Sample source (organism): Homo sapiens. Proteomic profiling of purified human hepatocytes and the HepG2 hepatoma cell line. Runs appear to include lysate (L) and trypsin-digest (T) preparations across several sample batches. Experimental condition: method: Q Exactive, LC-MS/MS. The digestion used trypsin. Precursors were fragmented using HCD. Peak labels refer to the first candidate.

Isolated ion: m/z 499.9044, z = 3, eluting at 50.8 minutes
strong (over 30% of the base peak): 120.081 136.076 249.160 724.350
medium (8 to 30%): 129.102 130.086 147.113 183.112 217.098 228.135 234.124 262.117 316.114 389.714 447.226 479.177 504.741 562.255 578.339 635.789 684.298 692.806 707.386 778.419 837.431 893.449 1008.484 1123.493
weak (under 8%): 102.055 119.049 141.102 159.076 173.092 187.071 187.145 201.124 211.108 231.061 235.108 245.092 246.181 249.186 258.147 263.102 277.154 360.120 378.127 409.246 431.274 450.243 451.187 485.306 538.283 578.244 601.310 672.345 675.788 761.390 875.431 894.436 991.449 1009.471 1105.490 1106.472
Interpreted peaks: 102.055 E immonium, 120.081 F immonium, 129.102 y_1-18, 130.086 y_1-17, 147.113 y_1, 211.108 b_2-17, 228.135 b_2, 258.147 y_2-17, 316.114 int N[Deamidated]AE, 378.127 int FDD, 389.714 y_6^2, 431.274 y_3, 447.226 y_7^2, 504.741 y_8^2, 562.255 y_9^2, 578.339 y_4, 635.789 y_10^2, 684.298 y_11-17^2, 692.806 y_11^2, 707.386 y_5, 761.390 y_6-17, 778.419 y_6, 875.431 y_7-18, 893.449 y_7, 991.449 y_8-17, 1008.484 y_8, 1105.490 y_9-18, 1106.472 y_9-17, 1123.493 y_9
Best match: INFDDN[Deamidated]AEFRQK
Est. probability: 99%
Could also be: -
Theoretical neutral mass: 1496.6896 Da; Error: +1.2 ppm; Matched intensity: 44%; Cleavages seen: 10 of 11; Source protein: Succinate--CoA ligase [GDP-forming] subunit beta, mitochondrial (SUCLG2, Q96I99); Protein positions: 260-271; Measured neutral mass: 1496.691 Da; Residues whose order the peaks leave open: R10-Q11